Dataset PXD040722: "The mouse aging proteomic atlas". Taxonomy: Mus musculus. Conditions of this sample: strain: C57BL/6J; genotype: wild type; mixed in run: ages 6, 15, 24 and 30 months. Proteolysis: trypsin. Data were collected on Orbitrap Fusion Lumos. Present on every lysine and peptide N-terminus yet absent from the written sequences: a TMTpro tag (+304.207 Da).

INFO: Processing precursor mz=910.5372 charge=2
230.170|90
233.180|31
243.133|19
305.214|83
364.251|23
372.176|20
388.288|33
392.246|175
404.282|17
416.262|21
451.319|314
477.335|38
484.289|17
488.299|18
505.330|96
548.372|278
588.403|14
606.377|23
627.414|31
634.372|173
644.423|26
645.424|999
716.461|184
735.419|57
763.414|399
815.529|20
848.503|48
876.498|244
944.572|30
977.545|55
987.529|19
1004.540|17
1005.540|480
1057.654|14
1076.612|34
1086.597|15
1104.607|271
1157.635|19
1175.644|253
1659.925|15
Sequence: SIEEIEVAPPK
Confidence in the match: 0.99
PTMs: only the fixed ones
Chemical formula: C70[13C]14H140N14[15N]4O25
Theoretical neutral mass: 1819.0588 Da
Cleavages seen: 10 of 10
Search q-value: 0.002
Measured neutral mass: 1819.060 Da
Cleavage: one end was not made by the enzyme
Assignments: int. IE at 243.133, whole tag at 305.214, a1 at 364.251, int. IEE at 372.176, b1 at 392.246, y1 at 451.319, a2 at 477.335, b2 at 505.330, y2 at 548.372, a3 at 606.377, y3-H2O at 627.414, b3 at 634.372, y3 at 645.424, y4 at 716.461, a4 at 735.419, b4 at 763.414, y5 at 815.529, a5 at 848.503, b5 at 876.498, y6 at 944.572, a6 at 977.545, b6-H2O at 987.529, b6 at 1005.540, y7 at 1057.654, a7 at 1076.612, b7-H2O at 1086.597, b7 at 1104.607, b8-H2O at 1157.635, b8 at 1175.644